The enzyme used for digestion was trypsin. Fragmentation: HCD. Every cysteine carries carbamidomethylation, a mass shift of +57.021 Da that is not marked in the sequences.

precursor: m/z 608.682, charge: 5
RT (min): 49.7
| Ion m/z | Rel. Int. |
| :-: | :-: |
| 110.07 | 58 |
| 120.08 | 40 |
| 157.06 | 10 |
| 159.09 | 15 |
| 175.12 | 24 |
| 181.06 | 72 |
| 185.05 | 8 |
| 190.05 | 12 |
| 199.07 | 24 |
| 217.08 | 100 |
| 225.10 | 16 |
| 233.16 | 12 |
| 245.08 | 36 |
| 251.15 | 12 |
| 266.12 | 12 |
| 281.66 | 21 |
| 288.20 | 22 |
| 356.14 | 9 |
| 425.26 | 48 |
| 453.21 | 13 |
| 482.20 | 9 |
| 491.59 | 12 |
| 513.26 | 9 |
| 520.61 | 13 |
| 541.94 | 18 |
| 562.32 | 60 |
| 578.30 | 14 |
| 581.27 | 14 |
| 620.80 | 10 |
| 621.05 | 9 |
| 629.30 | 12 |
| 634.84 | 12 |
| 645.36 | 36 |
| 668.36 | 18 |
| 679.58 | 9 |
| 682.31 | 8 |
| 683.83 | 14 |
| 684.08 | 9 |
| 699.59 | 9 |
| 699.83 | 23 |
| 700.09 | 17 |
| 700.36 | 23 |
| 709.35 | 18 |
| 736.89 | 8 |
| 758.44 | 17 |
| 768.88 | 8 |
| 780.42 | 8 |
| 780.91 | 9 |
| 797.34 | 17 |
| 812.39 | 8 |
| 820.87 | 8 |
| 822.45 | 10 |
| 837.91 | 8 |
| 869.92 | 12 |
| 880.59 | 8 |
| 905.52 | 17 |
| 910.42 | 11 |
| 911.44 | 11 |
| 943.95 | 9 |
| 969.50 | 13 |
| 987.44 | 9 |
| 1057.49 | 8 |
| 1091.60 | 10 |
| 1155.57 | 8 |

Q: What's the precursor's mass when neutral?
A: 3038.374 Da; that is (m/z − 1.00728) times 5.

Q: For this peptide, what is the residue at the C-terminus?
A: Arginine (R)

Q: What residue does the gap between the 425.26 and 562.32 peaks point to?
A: The interval measures 137.06 and matches histidine (H), residue mass 137.06.

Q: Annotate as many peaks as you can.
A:
* 175.12 = y1
* 288.20 = y2
* 425.26 = y3
* 562.32 = y4
* 281.66 = y4 2+
* 709.35 = y5
* 969.50 = y7
* 578.30 = y8 2+
* 634.84 = y9 2+
* 700.36 = y10 2+
* 768.88 = y11 2+
* 541.94 = y12 3+
* 869.92 = y13 2+
* 629.30 = y14 3+
* 245.08 = b2
* 645.36 = y5-CH4SO
* 758.44 = y6-CH4SO
* 668.36 = y10-CH4SO 2+
* 736.89 = y11-CH4SO 2+
* 837.91 = y13-CH4SO 2+
* 217.08 = a2
* 225.10 = internal SH
* 251.15 = internal LH
* 266.12 = internal HQ
* 356.14 = internal SHM
* 453.21 = internal DSLH
* 482.20 = internal HQTD
* 110.07 = immonium H
* 120.08 = immonium F
* 159.09 = immonium W

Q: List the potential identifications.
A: DEDSLHQTDLFDSHMLWFLM(ox)HHLR
Certainty: confident, 99%

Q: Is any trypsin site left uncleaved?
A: No missed sites.

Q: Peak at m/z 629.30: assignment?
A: m/z 629.30, ion y14 3+, the last 14 residues (FDSHMLWFLMHHLR), charge 3+.

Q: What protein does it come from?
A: DDB1- and CUL4-associated factor 8 (DCAF8, Q5TAQ9), residues 530 to 553.

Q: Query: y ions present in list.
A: y1, y2, y3, y4, y5, y7, y8, y9, y10, y11, y12, y13 and y14.